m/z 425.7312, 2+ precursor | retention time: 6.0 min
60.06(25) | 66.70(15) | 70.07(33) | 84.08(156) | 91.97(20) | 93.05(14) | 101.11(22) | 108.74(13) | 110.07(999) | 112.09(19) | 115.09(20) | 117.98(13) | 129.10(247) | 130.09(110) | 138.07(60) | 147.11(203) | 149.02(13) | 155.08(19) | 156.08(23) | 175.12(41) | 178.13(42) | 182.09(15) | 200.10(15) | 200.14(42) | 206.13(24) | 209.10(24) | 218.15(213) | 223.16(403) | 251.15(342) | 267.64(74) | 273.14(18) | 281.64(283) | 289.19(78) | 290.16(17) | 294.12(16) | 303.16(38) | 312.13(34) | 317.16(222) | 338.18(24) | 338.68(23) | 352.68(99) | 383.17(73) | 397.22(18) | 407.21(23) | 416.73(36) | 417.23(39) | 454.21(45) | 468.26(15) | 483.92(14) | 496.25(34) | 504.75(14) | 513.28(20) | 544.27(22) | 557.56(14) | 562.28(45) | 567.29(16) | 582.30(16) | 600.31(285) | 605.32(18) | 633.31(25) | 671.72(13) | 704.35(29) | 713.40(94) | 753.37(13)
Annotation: {"147.11": "y1+ +K", "218.15": "y2+ +A", "289.19": "y3+ +A", "513.28": "y5+ +SH", "600.31": "y6+ +S", "713.40": "y7+ +L", "251.15": "b2+ +HL", "338.18": "b3+ +S", "562.28": "b5+ +SH", "281.64": "b5++", "633.31": "b6+ +A", "317.16": "b6++", "704.35": "b7+ +A", "352.68": "b7++", "129.10": "y1-H2O+", "130.09": "y1-NH3+", "200.14": "y2-H2O+", "496.25": "y5-NH3+", "582.30": "y6-H2O+", "407.21": "b4-H2O+", "544.27": "b5-H2O+", "223.16": "a2+", "605.32": "a6+", "416.73": "precursor-H2O++", "209.10": "int(HA)", "294.12": "int(SSH-H2O)", "312.13": "int(SSH)", "383.17": "int(SSHA)", "84.08": "immonium K-NH3", "101.11": "immonium K", "110.07": "immonium H"}
Proposed sequence: HLSSHAAK
Match probability: 99%
Modified residues: none | Monoisotopic mass: 849.4457 Da | Precursor error: +2.5 ppm | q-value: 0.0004 | From protein: Ketosamine-3-kinase (FN3KRP, Q9HA64) | Neutral mass: 849.448 Da | Residues the ladder does not order: S4-H5

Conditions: The sample analysed here came from Homo sapiens. Recorded for this sample: strain: U2OS Flp-In/T-REx; material: cells, chromatin-enriched fraction; treatment: UV-C irradiation; dose: 20 J/m2; time: 1 h after UV; medium: DMEM with 10% fetal bovine serum. Digestion protease: trypsin. Run on Q Exactive, fragmented with HCD.